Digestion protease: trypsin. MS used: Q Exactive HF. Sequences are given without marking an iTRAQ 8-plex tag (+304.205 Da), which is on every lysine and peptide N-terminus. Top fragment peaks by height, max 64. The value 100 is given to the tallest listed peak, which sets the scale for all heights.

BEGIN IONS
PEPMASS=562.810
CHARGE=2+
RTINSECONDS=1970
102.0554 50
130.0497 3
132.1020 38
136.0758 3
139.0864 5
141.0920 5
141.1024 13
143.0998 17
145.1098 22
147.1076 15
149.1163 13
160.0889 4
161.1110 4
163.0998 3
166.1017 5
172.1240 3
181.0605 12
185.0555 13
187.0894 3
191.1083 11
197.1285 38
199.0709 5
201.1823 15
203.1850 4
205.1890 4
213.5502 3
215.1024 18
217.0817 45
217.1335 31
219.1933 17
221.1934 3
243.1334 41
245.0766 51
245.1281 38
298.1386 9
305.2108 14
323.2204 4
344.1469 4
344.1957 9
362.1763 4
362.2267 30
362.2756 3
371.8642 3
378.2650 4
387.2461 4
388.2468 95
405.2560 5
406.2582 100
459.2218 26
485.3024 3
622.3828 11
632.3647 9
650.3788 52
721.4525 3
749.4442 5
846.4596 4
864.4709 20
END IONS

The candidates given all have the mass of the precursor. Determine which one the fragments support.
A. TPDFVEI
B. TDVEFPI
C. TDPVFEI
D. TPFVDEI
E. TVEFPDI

D

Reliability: confident, 99%
What each peak is:
* 102.0554 = E immonium
* 132.1020 = y1
* 243.1334 = y2-H2O
* 305.2108 = whole tag
* 344.1957 = int(PFV)
* 378.2650 = a1
* 406.2582 = b1
* 459.2218 = int(PFVD)
* 485.3024 = b2-H2O
* 622.3828 = a3
* 632.3647 = b3-H2O
* 650.3788 = b3
* 721.4525 = a4
* 749.4442 = b4
* 846.4596 = b5-H2O
* 864.4709 = b5